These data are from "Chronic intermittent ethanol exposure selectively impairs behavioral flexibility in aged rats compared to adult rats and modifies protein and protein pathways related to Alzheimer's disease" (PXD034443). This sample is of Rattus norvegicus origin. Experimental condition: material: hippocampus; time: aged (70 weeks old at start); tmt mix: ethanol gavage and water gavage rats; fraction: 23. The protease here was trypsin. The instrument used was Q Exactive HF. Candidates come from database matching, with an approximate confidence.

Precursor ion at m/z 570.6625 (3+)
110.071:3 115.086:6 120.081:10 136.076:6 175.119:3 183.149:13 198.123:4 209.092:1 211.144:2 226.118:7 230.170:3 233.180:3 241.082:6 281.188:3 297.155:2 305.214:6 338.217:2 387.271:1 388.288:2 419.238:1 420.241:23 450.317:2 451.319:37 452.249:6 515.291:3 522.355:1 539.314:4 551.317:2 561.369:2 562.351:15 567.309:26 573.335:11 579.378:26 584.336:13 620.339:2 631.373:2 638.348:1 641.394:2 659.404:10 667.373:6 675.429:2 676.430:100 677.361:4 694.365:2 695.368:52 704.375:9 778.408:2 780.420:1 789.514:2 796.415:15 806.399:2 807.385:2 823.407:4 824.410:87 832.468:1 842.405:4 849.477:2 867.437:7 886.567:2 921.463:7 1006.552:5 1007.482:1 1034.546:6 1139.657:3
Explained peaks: 676.430 (y3), 824.410 (b4), 695.368 (b3), 451.319 (y1), 567.309 (b2), 579.378 (y2), 420.241 (b1), 796.415 (a4), 562.351 (y2-NH3), 183.149 (PL-CO internal), 120.081 (immonium F), 659.404 (y3-NH3), 921.463 (b5), 226.118 (PQ internal), 667.373 (a3), 305.214 (intact tag), 1034.546 (b6), 1006.552 (a6), 539.314 (a2), 198.123 (PQ-CO internal), 677.361 (b3-H2O), 211.144 (PL internal), 807.385 (b4-NH3), 561.369 (y2-H2O), 789.514 (y4), 886.567 (y5), 806.399 (b4-H2O)
Peptide call: (+304.21)-DFQEPLPQK(+304.21)
Confidence: 99%
Modifications: a TMTpro tag on the N-terminus and a TMTpro tag on K9
Formula: C66[13C]14H126N14[15N]4O22
Monoisotopic mass: 1708.9645 Da
Mass error: +0.7 ppm
Intensity explained: 79%
Backbone bonds with an ion: 8 of 8
Order not shown by the fragments: none